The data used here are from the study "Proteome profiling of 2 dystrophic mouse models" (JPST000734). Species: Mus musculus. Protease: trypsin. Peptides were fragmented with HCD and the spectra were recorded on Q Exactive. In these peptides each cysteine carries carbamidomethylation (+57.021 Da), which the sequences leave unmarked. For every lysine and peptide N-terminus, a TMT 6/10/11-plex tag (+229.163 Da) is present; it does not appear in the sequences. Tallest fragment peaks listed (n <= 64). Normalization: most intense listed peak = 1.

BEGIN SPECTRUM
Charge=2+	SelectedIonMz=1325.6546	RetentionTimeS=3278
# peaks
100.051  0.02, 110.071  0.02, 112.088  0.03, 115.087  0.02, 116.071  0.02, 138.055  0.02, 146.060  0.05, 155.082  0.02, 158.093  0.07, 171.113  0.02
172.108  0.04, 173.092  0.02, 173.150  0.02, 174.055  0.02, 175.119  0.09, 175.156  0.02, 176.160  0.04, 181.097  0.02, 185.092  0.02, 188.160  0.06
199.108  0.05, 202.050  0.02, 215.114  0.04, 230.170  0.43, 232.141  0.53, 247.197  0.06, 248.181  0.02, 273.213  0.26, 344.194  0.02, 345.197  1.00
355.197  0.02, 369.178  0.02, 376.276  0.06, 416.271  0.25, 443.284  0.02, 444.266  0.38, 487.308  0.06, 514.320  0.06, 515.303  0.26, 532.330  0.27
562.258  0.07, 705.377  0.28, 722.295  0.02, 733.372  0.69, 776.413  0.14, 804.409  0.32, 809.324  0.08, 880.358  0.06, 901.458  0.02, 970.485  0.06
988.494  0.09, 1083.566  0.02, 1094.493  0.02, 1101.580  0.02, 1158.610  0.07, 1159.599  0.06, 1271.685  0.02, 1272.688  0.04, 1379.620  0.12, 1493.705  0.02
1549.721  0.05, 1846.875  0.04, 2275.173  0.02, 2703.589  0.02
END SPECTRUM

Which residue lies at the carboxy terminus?
Arginine (R)

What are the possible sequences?
DVAW[+31.9898]APSIGLPTSTIASCSQDGR
Posterior probability: 0.90

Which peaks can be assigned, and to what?
immonium R-NH3: 112.088
y1-NH3: 158.093
VA internal: 171.113
y1: 175.119
PT-H2O internal: 181.097
PS internal: 185.092
PT internal: 199.108
y2-NH3: 215.114
whole tag: 230.170
y2: 232.141
b1: 345.197
PSIG internal: 355.197
a2: 416.271
b2: 444.266
a3: 487.308
b3: 515.303
y5: 562.258
a4: 705.377
y6: 722.295
b4: 733.372
a5: 776.413
b5: 804.409
y7: 809.324
y8: 880.358
b6: 901.458
b7-H2O: 970.485
b7: 988.494
b8-H2O: 1083.566
y10: 1094.493
b8: 1101.580
b9: 1158.610
b10: 1271.685
y13: 1379.620
y15: 1549.721

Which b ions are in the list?
b1, b2, b3, b4, b5, b6, b7, b8, b9 and b10.